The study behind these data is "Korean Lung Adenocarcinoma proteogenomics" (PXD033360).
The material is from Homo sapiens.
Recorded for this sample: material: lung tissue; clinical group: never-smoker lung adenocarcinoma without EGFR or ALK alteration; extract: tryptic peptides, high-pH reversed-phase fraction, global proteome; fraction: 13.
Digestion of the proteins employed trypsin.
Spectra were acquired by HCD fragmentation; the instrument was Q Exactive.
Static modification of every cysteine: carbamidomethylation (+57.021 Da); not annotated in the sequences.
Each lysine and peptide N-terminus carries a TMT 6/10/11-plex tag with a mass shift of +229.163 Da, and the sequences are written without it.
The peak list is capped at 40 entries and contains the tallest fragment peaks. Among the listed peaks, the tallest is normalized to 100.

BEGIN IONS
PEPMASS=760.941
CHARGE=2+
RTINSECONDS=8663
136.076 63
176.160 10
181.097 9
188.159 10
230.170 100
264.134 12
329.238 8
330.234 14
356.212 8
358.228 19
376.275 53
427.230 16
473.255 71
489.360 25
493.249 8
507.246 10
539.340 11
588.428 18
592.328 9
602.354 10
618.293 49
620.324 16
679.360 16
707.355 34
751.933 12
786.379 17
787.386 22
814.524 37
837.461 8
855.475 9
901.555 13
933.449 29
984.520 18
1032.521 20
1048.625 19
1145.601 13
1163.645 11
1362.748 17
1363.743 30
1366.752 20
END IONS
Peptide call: QDFSPEVLK - almost certain
Elemental formula: C64[13C]8H115N13[15N]2O20 | Share of listed intensity explained: 62% | Protein match: Rab3 GTPase-activating protein non-catalytic subunit (RAB3GAP2, Q9H2M9) | Position in protein: 949-957 | Species: Homo sapiens | Precursor neutral mass: 1519.867 Da
Peak annotations:
230.170: tag ion
330.234: a1
358.228: b1
376.275: y1
473.255: b2
489.360: y2
588.428: y3
592.328: a3
620.324: b3
679.360: a4
707.355: b4
751.933: parent-H2O^2
787.386: b5-NH3
814.524: y5
901.555: y6
933.449: b6
1032.521: b7
1048.625: y7
1145.601: b8
1163.645: y8